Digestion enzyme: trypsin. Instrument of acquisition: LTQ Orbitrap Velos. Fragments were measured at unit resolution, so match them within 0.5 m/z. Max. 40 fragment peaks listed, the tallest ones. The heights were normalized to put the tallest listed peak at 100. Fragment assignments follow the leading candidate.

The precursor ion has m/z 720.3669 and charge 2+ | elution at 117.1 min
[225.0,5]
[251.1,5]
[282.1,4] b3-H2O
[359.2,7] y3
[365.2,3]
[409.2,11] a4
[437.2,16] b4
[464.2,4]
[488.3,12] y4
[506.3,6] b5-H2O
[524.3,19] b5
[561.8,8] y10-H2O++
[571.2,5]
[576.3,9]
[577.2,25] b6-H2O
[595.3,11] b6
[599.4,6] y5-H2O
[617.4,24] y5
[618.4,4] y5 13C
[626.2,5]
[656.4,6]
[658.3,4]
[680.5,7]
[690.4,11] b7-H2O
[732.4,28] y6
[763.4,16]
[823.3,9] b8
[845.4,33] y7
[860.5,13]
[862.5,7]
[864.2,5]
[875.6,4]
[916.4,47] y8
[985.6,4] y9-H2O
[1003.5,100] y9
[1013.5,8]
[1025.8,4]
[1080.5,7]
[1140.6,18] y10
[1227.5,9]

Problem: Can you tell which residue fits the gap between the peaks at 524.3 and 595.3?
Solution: The difference is 71.0, which corresponds to alanine (A), residue mass 71.0.

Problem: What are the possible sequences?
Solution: DAIHSALDEELAR (99%)

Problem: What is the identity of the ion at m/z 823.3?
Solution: m/z 823.3 is b8: the first 8 residues (DAIHSALD), charge 1+.